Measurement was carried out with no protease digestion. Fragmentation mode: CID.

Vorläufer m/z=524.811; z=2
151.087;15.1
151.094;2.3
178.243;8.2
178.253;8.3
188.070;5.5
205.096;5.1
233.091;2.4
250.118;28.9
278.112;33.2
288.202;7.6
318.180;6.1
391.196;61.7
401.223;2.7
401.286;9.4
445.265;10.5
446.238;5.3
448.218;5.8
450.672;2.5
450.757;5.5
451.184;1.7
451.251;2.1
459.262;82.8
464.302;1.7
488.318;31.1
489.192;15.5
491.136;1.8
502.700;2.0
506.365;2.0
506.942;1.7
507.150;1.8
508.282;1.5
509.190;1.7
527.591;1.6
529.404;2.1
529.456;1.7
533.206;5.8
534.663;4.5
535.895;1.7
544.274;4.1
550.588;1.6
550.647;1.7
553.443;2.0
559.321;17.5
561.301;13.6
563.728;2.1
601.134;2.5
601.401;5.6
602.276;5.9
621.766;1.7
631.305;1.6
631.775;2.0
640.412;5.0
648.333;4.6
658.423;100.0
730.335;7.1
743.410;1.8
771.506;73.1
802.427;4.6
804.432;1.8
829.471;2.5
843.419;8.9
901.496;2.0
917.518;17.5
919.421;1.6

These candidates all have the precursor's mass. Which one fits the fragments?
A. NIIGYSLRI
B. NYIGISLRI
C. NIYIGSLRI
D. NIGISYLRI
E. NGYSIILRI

B (NYIGISLRI). Matched b and y ions per candidate: 7 for A, 13 for B, 9 for C, 5 for D and 5 for E.

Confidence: 99%
Fragment matches:
ion	m/z
y6+	658.423
b8++	459.262
y7+	771.506
b3+	391.196
b2+	278.112
y4+	488.318
a2+	250.118
b8+	917.518
b5+	561.301
y3+	401.286
y2+	288.202
b4+	448.218
y5+	601.401
y6-H2O+	640.412
b6+	648.333
b5-NH3+	544.274
b7-H2O+	743.410
b6-NH3+	631.305
Probable co-eluting peptide: SEQGSLQLW (2+, m/z 524.26): y1+ 205.096, y2+ 318.180, y3+ 446.238, b5+ 489.192, y4+ 559.321, b6+ 602.276, b7+ 730.335, b8+ 843.419